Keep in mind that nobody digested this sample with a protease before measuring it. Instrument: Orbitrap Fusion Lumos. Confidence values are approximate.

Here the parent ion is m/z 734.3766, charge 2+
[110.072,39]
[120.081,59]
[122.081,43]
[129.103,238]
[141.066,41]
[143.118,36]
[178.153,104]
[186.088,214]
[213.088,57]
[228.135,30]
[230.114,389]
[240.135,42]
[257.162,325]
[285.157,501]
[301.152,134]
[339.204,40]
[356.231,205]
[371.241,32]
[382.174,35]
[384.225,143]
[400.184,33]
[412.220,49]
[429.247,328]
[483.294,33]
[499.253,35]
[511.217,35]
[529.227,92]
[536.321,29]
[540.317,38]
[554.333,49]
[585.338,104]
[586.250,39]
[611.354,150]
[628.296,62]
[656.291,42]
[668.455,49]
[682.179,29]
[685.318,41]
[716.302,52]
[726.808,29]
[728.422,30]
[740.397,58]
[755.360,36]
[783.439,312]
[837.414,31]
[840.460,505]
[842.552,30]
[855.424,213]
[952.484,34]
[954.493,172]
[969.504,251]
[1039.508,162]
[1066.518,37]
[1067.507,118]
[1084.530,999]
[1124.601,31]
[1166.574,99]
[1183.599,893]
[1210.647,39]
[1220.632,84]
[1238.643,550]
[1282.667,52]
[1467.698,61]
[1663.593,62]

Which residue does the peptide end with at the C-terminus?
D, aspartate.

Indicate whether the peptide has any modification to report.
Yes: amidation on the C-terminus.

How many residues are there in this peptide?
Number of residues: 16.

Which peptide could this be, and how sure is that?
GGAVVDEGPTGVKAPD-[Amidated] 0.99

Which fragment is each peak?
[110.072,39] [unknown]
[120.081,59] [unknown]
[122.081,43] [unknown]
[129.103,238] [unknown]
[141.066,41] [unknown]
[143.118,36] [unknown]
[178.153,104] [unknown]
[186.088,214] [b3]
[213.088,57] [unknown]
[228.135,30] [internal GAV]
[230.114,389] [y2]
[240.135,42] [unknown]
[257.162,325] [a4]
[285.157,501] [b4]
[301.152,134] [y3]
[339.204,40] [unknown]
[356.231,205] [a5]
[371.241,32] [unknown]
[382.174,35] [unknown]
[384.225,143] [b5]
[400.184,33] [unknown]
[412.220,49] [y4-NH3]
[429.247,328] [y4]
[483.294,33] [internal PTGVK]
[499.253,35] [b6]
[511.217,35] [unknown]
[529.227,92] [unknown]
[536.321,29] [unknown]
[540.317,38] [unknown]
[554.333,49] [internal PTGVKA]
[585.338,104] [y6]
[586.250,39] [unknown]
[611.354,150] [unknown]
[628.296,62] [b7]
[656.291,42] [unknown]
[668.455,49] [unknown]
[682.179,29] [unknown]
[685.318,41] [b8]
[716.302,52] [unknown]
[726.808,29] [unknown]
[728.422,30] [unknown]
[740.397,58] [unknown]
[755.360,36] [unknown]
[783.439,312] [y8]
[837.414,31] [unknown]
[840.460,505] [y9]
[842.552,30] [unknown]
[855.424,213] [unknown]
[952.484,34] [y10-NH3]
[954.493,172] [unknown]
[969.504,251] [y10]
[1039.508,162] [b12]
[1066.518,37] [y11-H2O]
[1067.507,118] [y11-NH3]
[1084.530,999] [y11]
[1124.601,31] [unknown]
[1166.574,99] [y12-NH3]
[1183.599,893] [y12]
[1210.647,39] [a14]
[1220.632,84] [b14-H2O]
[1238.643,550] [b14]
[1282.667,52] [y13]
[1467.698,61] [unknown]
[1663.593,62] [unknown]

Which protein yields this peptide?
Monocarboxylate transporter 4 (SLC16A3, O15427), residues 2 to 17.

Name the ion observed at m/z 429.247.
For m/z 429.247, the assignment is y4: the last 4 residues (KAPD), charge 1+.